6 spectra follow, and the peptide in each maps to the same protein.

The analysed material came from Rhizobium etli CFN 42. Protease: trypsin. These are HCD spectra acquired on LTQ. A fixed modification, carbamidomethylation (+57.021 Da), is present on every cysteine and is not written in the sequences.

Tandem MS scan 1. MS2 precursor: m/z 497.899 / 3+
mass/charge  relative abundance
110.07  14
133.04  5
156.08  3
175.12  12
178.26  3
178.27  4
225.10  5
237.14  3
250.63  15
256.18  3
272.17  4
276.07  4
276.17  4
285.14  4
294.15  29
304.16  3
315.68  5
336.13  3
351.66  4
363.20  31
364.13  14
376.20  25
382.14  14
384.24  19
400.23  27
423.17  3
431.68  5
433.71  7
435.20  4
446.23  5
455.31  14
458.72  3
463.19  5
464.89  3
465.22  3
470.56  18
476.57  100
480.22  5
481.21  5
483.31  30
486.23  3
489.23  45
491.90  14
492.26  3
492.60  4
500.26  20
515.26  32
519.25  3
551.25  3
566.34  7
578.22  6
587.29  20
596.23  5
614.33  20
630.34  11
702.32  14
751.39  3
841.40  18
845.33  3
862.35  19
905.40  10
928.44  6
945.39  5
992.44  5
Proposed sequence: RVQVM[Oxidation]CDSHSTR
Match confidence: 99%
Fragment matches: 476.57 -> parent-CH4SO(3+) | 363.20 -> y3 | 483.31 -> b4 | 294.15 -> y5(2+) | 500.26 -> y4 | 587.29 -> y5 | 384.24 -> b3 | 862.35 -> y7 | 841.40 -> b7-CH4SO | 250.63 -> y4(2+) | 110.07 -> immonium H | 702.32 -> y6 | 491.90 -> parent-H2O(3+) | 455.31 -> a4 | 175.12 -> y1 | 630.34 -> b5 | 905.40 -> b7 | 566.34 -> b5-CH4SO | 928.44 -> b8-CH4SO | 315.68 -> b5(2+) | 431.68 -> y7(2+) | 992.44 -> b8 | 133.04 -> immonium C(cam) | 945.39 -> y8-CH4SO | 285.14 -> y5-H2O(2+) | 351.66 -> y6(2+) | 276.17 -> y2 | 256.18 -> b2 | 423.17 -> y7-NH3(2+) | 845.33 -> y7-NH3
Likely also present: EDHVDGPAR, charge 2, m/z 498.23; its peaks: 382.14 -> b3 | 400.23 -> y4 | 481.21 -> b4 | 515.26 -> y5 | 596.23 -> b5 | 614.33 -> y6 | 751.39 -> y7

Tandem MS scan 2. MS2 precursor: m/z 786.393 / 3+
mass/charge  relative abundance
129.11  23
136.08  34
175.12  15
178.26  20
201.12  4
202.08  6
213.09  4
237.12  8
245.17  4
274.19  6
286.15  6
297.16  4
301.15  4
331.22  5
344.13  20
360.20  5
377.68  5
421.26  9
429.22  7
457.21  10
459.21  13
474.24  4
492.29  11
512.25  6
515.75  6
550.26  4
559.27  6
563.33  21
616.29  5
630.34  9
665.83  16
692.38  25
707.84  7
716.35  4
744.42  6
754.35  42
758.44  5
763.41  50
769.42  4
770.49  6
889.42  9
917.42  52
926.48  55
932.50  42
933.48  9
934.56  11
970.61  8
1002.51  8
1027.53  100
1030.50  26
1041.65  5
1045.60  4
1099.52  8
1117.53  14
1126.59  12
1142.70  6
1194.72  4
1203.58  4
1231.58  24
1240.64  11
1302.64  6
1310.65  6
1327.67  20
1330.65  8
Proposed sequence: REPEGGQYLSNVTYAEAAFVR
Match confidence: 99%
Fragment matches: 1027.53 -> y9 | 926.48 -> y8 | 917.42 -> b8 | 763.41 -> y7 | 754.35 -> b7 | 136.08 -> immonium Y | 1030.50 -> b9 | 692.38 -> y6 | 1231.58 -> b11 | 563.33 -> y5 | 1327.67 -> y12 | 665.83 -> b12(2+) | 175.12 -> y1 | 1117.53 -> b10 | 459.21 -> b8(2+) | 1126.59 -> y10 | 1240.64 -> y11 | 492.29 -> y4 | 889.42 -> a8 | 421.26 -> y3 | 1002.51 -> a9 | 1099.52 -> b10-H2O | 1330.65 -> b12 | 707.84 -> b13-NH3(2+) | 515.75 -> b9(2+) | 1310.65 -> y12-NH3 | 1302.64 -> a12 | 559.27 -> b10(2+) | 202.08 -> internal SN | 286.15 -> b2 | 274.19 -> y2 | 512.25 -> b4 | 377.68 -> b7(2+) | 616.29 -> b11(2+) | 550.26 -> b10-H2O(2+) | 201.12 -> internal LS | 301.15 -> internal SNV | 1203.58 -> a11 | 716.35 -> b13(2+)

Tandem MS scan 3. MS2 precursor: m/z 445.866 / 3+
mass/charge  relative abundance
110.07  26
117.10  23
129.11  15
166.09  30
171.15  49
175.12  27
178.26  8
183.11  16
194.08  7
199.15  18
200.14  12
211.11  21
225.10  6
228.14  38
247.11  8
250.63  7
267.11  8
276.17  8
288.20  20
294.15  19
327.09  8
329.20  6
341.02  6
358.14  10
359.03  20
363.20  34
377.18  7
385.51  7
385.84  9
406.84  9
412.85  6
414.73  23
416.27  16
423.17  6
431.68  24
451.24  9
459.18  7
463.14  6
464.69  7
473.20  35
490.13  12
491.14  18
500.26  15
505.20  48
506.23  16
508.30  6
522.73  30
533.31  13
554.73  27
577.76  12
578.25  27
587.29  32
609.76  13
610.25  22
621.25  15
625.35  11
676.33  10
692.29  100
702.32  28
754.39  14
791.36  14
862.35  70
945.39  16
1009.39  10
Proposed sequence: VQVM[Oxidation]CDSHSTR
Match confidence: 99%
Fragment matches: 862.35 -> y7 | 505.20 -> y8(2+) | 228.14 -> b2 | 473.20 -> y8-CH4SO(2+) | 363.20 -> y3 | 587.29 -> y5 | 522.73 -> y9-CH4SO(2+) | 702.32 -> y6 | 175.12 -> y1 | 554.73 -> y9(2+) | 110.07 -> immonium H | 431.68 -> y7(2+) | 610.25 -> y10-NH3(2+) | 211.11 -> b2-NH3 | 294.15 -> y5(2+) | 945.39 -> y8-CH4SO | 500.26 -> y4 | 609.76 -> y10-H2O(2+) | 200.14 -> a2 | 1009.39 -> y8 | 276.17 -> y2 | 247.11 -> internal VM[Oxidation] | 250.63 -> y4(2+) | 423.17 -> y7-NH3(2+) | 225.10 -> internal SH

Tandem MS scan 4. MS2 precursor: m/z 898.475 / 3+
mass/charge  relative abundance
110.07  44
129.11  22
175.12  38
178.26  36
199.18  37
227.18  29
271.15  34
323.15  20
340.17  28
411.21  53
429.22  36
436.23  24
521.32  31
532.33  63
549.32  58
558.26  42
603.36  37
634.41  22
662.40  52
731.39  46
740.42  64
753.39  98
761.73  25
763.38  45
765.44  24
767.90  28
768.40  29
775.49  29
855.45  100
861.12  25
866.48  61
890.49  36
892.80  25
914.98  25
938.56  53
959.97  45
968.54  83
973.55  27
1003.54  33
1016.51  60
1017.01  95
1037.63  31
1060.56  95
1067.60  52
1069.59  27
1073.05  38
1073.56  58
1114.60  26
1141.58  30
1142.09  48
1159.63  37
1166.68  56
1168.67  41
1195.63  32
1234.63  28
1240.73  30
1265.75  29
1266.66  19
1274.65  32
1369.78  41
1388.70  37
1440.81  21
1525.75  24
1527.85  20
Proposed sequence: LLGQHIIYMVHNDVGHLGTFVSSR
Match confidence: 99%
Fragment matches: 753.39 -> y7 | 1060.56 -> y10 | 1017.01 -> y18(2+) isotope | 866.48 -> y8 | 1016.51 -> y18(2+) | 1073.56 -> y19(2+) isotope | 549.32 -> b5 | 662.40 -> b6 | 1142.09 -> y20(2+) isotope | 763.38 -> y14(2+) | 959.97 -> y17(2+) | 110.07 -> immonium H | 1168.67 -> b10 | 1073.05 -> y19(2+) | 175.12 -> y1 | 1388.70 -> y13 | 199.18 -> a2 | 1159.63 -> y11 | 1003.54 -> y9 | 1274.65 -> y12 | 521.32 -> a5 | 1141.58 -> y20(2+) | 768.40 -> b13(2+) isotope | 775.49 -> b7 | 227.18 -> b2 | 767.90 -> b13(2+) | 1069.59 -> b9 | 892.80 -> parent-NH3(3+) | 1525.75 -> y14 | 436.23 -> internal LGQH | 634.41 -> a6 | 323.15 -> internal GQH

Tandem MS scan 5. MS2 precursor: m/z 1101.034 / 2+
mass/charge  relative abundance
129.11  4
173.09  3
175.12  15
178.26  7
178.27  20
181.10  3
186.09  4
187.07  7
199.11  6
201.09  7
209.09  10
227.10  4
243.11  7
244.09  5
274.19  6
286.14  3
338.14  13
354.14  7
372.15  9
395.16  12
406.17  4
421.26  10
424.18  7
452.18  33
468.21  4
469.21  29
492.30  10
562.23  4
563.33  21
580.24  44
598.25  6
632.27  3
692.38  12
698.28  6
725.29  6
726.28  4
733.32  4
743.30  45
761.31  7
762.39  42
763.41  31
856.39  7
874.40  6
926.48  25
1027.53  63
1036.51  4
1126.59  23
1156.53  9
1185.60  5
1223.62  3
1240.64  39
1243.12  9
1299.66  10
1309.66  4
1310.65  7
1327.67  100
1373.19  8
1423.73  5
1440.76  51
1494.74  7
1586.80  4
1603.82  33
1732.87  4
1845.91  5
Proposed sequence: EPEGGQYLSNVTYAEAAFVR
Match confidence: 99%
Fragment matches: 1327.67 -> y12 | 1027.53 -> y9 | 1440.76 -> y13 | 743.30 -> b7-H2O | 580.24 -> b6-H2O | 1240.64 -> y11 | 452.18 -> b5-H2O | 1603.82 -> y14 | 763.41 -> y7 | 469.21 -> internal PEGGQ | 926.48 -> y8 | 1126.59 -> y10 | 563.33 -> y5 | 175.12 -> y1 | 338.14 -> b3-H2O | 395.16 -> b4-H2O | 692.38 -> y6 | 421.26 -> y3 | 492.30 -> y4 | 209.09 -> b2-H2O | 372.15 -> internal EGGQ | 1156.53 -> b11-H2O | 201.09 -> internal AE | 187.07 -> internal EG | 1310.65 -> y12-NH3 | 856.39 -> b8-H2O | 761.31 -> b7 | 243.11 -> internal GGQ | 598.25 -> b6 | 874.40 -> b8 | 199.11 -> a2 | 274.19 -> y2 | 1423.73 -> y13-NH3 | 1845.91 -> y17 | 244.09 -> internal EGG | 733.32 -> a7 | 227.10 -> b2 | 1036.51 -> y19(2+) | 1586.80 -> y14-NH3 | 186.09 -> internal GQ | 1309.66 -> y12-H2O | 406.17 -> internal GGQY | 632.27 -> internal PEGGQY | 173.09 -> internal AE-CO | 1223.62 -> y11-NH3

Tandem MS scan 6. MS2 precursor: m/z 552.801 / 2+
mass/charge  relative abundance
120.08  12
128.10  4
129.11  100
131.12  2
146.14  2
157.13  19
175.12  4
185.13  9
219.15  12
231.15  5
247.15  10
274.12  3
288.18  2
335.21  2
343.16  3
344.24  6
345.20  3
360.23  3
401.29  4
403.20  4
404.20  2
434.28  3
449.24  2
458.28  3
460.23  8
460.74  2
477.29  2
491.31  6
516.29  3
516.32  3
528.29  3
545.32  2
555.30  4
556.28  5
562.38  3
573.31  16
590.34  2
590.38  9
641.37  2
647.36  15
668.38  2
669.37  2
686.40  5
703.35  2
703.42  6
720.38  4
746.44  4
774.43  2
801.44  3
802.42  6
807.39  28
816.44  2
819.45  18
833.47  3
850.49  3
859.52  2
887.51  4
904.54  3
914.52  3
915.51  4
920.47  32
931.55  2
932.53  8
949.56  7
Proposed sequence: AILCMDLLR
Match confidence: 99%
Fragment matches: 920.47 -> y7 | 807.39 -> y6 | 157.13 -> a2 | 647.36 -> y5 | 185.13 -> b2 | 401.29 -> y3 | 175.12 -> y1 | 516.32 -> y4 | 404.20 -> y6(2+) | 460.74 -> y7(2+)

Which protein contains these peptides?
Hypothetical conserved protein (RHE_PD00079, Q8KL08).

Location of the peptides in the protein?
RVQVMCDSHSTR (54-65), VQVMCDSHSTR (55-65), AILCMDLLR (104-112), REPEGGQYLSNVTYAEAAFVR (208-228), EPEGGQYLSNVTYAEAAFVR (209-228), LLGQHIIYMVHNDVGHLGTFVSSR (431-454).

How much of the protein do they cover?
They account for 66 of the protein's 796 residues (8%).